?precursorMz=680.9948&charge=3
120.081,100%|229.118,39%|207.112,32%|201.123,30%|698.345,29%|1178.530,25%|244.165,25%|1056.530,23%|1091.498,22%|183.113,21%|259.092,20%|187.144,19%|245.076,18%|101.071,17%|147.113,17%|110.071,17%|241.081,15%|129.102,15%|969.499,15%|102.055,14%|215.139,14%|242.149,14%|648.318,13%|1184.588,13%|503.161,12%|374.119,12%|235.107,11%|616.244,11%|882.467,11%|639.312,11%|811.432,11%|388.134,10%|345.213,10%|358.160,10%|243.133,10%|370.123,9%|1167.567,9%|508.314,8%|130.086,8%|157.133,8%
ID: LDEEELQQSSAISEHTPK (prob. 99%)
PTMs: none | Molecular formula: C85H137N23O35 | Mass error: -1.1 ppm | Intensity explained: 52% | Backbone bonds with an ion: 12 of 17 | Neutral mass: 2039.963 Da
Fragment ions:
Imm-Q	101.071
Imm-E	102.055
Imm-H	110.071
y1-H2O	129.102
y1-NH3	130.086
y1	147.113
a2	201.123
b2	229.118
y2	244.165
y3	345.213
b3	358.160
internal-EEE-H2O	370.123
internal-DEE	374.119
internal-EEE	388.134
internal-DEEE	503.161
b5	616.244
y12-NH3++	648.318
y6	698.345
y7	811.432
y8	882.467
y9	969.499
y10	1056.530
y11-NH3	1167.567
y11	1184.588

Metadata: Organism(s): Drosophila melanogaster. Enzyme: trypsin. How were the spectra acquired? On Q Exactive, using HCD.